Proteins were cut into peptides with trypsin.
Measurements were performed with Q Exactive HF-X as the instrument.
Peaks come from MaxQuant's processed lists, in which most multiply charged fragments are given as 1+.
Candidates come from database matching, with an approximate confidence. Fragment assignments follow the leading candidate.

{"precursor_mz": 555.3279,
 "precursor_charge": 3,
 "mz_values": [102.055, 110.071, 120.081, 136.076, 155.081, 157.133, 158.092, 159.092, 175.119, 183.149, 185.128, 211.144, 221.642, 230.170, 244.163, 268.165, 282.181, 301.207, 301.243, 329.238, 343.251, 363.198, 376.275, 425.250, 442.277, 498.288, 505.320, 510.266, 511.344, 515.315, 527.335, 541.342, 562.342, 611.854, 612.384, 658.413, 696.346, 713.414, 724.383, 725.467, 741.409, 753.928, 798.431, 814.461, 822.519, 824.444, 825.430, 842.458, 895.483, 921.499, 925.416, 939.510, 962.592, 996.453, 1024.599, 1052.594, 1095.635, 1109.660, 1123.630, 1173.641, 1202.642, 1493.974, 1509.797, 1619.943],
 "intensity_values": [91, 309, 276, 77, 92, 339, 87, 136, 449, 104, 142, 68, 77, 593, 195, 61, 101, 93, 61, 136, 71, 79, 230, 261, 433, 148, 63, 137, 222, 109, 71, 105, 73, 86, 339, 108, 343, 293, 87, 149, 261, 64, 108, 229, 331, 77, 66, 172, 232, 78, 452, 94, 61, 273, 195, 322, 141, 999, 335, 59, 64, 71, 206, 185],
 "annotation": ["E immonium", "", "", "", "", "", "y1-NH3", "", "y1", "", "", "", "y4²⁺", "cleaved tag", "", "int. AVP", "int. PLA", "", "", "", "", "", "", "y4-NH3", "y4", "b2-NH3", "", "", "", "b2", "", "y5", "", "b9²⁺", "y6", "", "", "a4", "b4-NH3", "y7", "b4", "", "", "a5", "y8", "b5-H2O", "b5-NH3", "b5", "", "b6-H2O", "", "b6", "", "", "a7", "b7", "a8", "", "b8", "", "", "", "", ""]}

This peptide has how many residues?
The peptide is 13 residues long.

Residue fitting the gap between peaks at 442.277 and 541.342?
Gap: 99.065 | Match: valine (V) | Residue mass: 99.068

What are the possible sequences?
[TMT6plex]-REPETPLAVPGLR (high)